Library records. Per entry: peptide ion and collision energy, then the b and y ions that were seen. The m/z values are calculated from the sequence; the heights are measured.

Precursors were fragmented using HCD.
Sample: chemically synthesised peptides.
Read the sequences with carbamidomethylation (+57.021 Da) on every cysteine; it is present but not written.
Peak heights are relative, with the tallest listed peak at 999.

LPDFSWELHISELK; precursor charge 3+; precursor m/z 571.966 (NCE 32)
147.113 477 y1
211.144 182 b2
260.197 840 y2
326.171 114 b3
363.711 227 y6^2+
389.239 68 y3
420.253 227 y7^2+
473.239 45 b4
476.271 545 y4
484.774 68 y8^2+
560.271 45 b5
563.272 295 b9^2+
577.814 318 y9^2+
589.356 613 y5
621.330 545 y10^2+
663.330 68 b11^2+
694.864 772 y11^2+
726.414 659 y6
727.851 91 b12^2+
746.351 45 b6
752.378 999 y12^2+
800.904 750 y13^2+
839.499 409 y7
875.393 159 b7
968.541 431 y8
988.477 45 b8
1125.536 68 b9
1154.620 272 y9
1241.652 250 y10
1388.721 68 y11
1454.695 23 b12
1503.748 45 y12

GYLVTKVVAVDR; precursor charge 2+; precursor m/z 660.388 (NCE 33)
175.119 250 y1
221.092 500 b2
290.146 30 y2
334.176 759 b3
389.214 50 y3
393.745 70 y7^2+
433.245 90 b4
444.269 100 y8^2+
460.251 170 y4
493.803 140 y9^2+
534.292 60 b5
550.345 180 y10^2+
559.320 390 y5
631.877 30 y11^2+
658.388 619 y6
662.387 10 b6
761.456 70 b7
786.483 400 y7
860.524 30 b8
887.531 999 y8
986.599 380 y9
1099.683 90 y10

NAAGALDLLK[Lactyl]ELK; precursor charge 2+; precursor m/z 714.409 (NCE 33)
147.113 222 y1
186.087 922 b2
257.124 430 b3
260.197 179 y2
314.146 216 b4
385.183 120 b5
389.239 157 y3
498.267 48 b6
522.321 19 y8^2+
589.356 521 y4
613.294 29 b7
702.440 346 y5
815.524 376 y6
930.551 683 y7
1043.635 595 y8
1114.672 210 y9
1171.693 999 y10
1242.730 601 y11

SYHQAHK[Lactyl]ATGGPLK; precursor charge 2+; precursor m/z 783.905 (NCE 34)
147.113 265 y1
388.162 645 b3
471.293 303 y5
516.220 471 b4
572.340 345 y6
587.257 263 b5
605.784 434 b11^2+
643.377 315 y7
658.857 999 y12^2+
843.493 423 y8
924.432 284 b7
980.552 624 y9
1051.589 626 y10
1179.648 410 y11

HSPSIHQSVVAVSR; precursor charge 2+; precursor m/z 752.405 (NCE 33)
175.119 77 y1
225.098 775 b2
262.151 64 y2
361.219 22 y3
432.257 78 y4
491.775 226 y9^2+
522.267 44 b5
531.325 47 y5
548.317 58 y10^2+
572.299 29 b11^2+
591.833 71 y11^2+
630.393 57 y6
640.359 750 y12^2+
659.326 56 b6
683.875 270 y13^2+
717.425 310 y7
845.484 337 y8
982.543 509 y9
1095.627 75 y10
1182.659 110 y11
1279.712 999 y12
1366.744 160 y13

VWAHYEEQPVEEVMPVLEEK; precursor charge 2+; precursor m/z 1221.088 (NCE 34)
147.113 244 y1
276.155 217 y2
286.155 127 b2
357.192 77 b3
405.198 152 y3
494.251 378 b4
518.282 408 y4
617.350 73 y5
657.314 316 b5
684.815 52 b11^2+
714.403 999 y6
786.357 208 b6
845.444 235 y7
915.400 245 b7
944.512 83 y8
1043.458 672 b8
1202.597 93 y10
1239.579 69 b10
1368.622 77 b11
1398.719 266 y12

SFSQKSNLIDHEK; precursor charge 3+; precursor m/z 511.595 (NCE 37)
147.113 40 y1
207.111 999 y3^2+
235.108 100 b2
276.155 50 y2
413.214 190 y3
528.241 170 y4
542.293 60 y9^2+
641.325 140 y5
649.839 60 y11^2+
754.409 40 y6
779.368 20 b7
868.452 40 y7
955.484 120 y8
1083.579 60 y9

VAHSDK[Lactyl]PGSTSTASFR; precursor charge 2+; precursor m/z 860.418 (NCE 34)
175.119 90 y1
308.172 335 b3
322.187 21 y2
395.204 81 b4
409.219 33 y3
510.231 129 b5
581.304 28 y5
605.807 18 y11^2+
668.336 26 y6
710.347 165 b6
769.384 49 y7
775.366 304 y14^2+
810.884 86 y15^2+
856.416 20 y8
913.437 81 y9
1010.490 999 y10
1210.606 325 y11
1325.633 200 y12
1412.665 423 y13

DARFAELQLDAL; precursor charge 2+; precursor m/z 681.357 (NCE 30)
132.102 220 y1
187.071 240 b2
203.139 410 y2
318.166 90 y3
343.172 70 b3
345.664 70 b6^2+
402.206 320 b7^2+
431.250 60 y4
466.235 430 b8^2+
490.241 40 b4
522.777 120 b9^2+
559.309 30 y5
561.278 220 b5
580.291 70 b10^2+
615.809 20 b11^2+
690.321 919 b6
803.405 739 b7
931.463 999 b8
1044.547 280 b9
1159.574 519 b10
1230.611 130 b11

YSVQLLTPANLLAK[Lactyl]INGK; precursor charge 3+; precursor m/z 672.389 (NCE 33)
147.113 228 y1
204.134 151 y2
251.103 163 b2
318.177 332 y3
408.253 69 y7^2+
431.261 404 y4
478.230 117 b4
591.314 84 b5
631.377 406 y5
656.385 99 y12^2+
702.414 999 y6
704.398 171 b6
805.445 161 b7
815.499 673 y7
1042.625 122 y9
1087.578 106 b10

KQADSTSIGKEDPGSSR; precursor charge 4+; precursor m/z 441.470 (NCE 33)
175.119 80 y1
252.132 240 y5^2+
257.161 30 b2
262.151 60 y2
328.198 50 b3
349.183 210 y3
406.204 300 y4
438.215 110 y8^2+
443.225 160 b4
466.725 569 y9^2+
503.257 999 y5
523.267 160 y10^2+
530.257 120 b5
566.783 200 y11^2+
617.307 20 y12^2+
618.284 100 y6
630.807 90 b12^2+
631.305 130 b6
718.337 70 b7
747.327 160 y7
932.443 60 y9

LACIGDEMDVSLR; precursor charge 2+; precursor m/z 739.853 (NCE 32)
175.119 50 y1
185.128 80 b2
288.203 10 y2
345.159 380 b3
375.235 80 y3
474.303 150 y4
589.330 80 y5
647.792 20 y11^2+
720.371 110 y6
849.413 180 y7
964.440 140 y8
1021.462 999 y9
1134.546 320 y10
1294.577 90 y11
1365.614 30 y12

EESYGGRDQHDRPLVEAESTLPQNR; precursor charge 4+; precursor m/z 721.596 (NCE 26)
175.119 20 y1
257.640 200 y4^2+
259.092 40 b2
289.162 20 y2
314.182 40 y5^2+
417.220 40 y3
514.273 999 y4
623.622 30 b16^3+
627.357 100 y5
647.301 40 b17^3+
690.315 100 b18^3+
719.326 40 b19^3+
728.405 90 y6
792.399 20 y21^3+
815.437 110 y7
846.753 10 y22^3+
870.408 60 b15^2+
875.764 130 y23^3+
894.359 20 b8
934.930 70 b16^2+
944.480 40 y8
970.448 100 b17^2+
1015.517 10 y9
1034.970 100 b18^2+
1078.486 20 b19^2+
1129.009 90 b20^2+
1185.552 30 b21^2+